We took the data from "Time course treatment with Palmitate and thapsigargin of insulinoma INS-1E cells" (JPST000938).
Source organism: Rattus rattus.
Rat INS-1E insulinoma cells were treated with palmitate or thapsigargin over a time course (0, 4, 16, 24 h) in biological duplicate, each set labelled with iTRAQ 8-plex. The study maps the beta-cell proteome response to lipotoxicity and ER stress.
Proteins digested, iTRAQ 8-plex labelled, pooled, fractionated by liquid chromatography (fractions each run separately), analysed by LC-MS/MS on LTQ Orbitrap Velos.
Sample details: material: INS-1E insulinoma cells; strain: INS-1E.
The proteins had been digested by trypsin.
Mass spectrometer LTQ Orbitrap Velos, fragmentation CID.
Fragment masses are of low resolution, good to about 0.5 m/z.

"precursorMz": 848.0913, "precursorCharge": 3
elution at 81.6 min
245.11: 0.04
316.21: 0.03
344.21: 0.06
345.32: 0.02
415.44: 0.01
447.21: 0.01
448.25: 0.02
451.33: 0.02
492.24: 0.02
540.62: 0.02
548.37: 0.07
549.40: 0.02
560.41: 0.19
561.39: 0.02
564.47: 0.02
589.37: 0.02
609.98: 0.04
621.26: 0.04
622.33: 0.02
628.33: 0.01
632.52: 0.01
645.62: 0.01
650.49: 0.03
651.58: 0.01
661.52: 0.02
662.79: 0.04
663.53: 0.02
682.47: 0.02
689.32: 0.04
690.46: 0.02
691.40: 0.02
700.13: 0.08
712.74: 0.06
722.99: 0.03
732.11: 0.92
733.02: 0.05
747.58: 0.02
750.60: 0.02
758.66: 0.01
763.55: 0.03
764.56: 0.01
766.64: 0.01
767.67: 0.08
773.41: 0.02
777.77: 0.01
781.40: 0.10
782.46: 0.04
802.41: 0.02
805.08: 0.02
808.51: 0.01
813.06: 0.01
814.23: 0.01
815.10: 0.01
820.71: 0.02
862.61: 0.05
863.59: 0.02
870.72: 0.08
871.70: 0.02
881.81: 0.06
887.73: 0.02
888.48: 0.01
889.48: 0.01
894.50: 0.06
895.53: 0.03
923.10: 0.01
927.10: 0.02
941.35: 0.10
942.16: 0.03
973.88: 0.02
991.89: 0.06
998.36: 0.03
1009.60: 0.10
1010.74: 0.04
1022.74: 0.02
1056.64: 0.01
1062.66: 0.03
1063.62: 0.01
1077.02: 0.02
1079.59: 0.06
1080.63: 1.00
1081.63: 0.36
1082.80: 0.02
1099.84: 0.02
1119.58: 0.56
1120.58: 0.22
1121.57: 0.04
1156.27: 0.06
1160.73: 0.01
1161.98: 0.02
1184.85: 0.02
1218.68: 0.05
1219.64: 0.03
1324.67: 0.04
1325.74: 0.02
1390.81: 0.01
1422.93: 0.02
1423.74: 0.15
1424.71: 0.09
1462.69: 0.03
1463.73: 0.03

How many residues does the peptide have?
The peptide is 19 residues long.

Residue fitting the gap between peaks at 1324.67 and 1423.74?
Observed difference: 99.07. Matching residue: valine (V). Residue mass: 99.07.

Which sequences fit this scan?
[iTRAQ8plex]-TLLDDFAPM[Oxidation]VPQLC[Carbamidomethyl]EM[Oxidation]LGR
Assignment confidence: high
Lower-ranked matches: -

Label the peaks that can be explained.
621.26 -> y5, 781.40 -> y6, 894.50 -> y7, 1119.58 -> y9, 560.41 -> y9 2+, 1218.68 -> y10, 609.98 -> y10 2+, 1462.69 -> y12, 732.11 -> y12 2+, 767.67 -> y13 2+, 862.61 -> b5, 1009.60 -> b6, 1080.63 -> b7, 1324.67 -> b9, 1423.74 -> b10, 1156.27 -> b17 2+, 1184.85 -> b18 2+, 722.99 -> y12-H2O 2+, 1062.66 -> b7-H2O, 622.33 -> y5 isotope, 782.46 -> y6 isotope, 863.59 -> b5 isotope, 895.53 -> y7 isotope, 1010.74 -> b6 isotope, 1063.62 -> b7-H2O isotope, 1081.63 -> b7 isotope, 1120.58 -> y9 isotope, 1219.64 -> y10 isotope, 1325.74 -> b9 isotope, 1424.71 -> b10 isotope, 1463.73 -> y12 isotope

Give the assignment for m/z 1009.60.
It is b6 at m/z 1009.60: the first 6 residues (TLLDDF), charge 1+.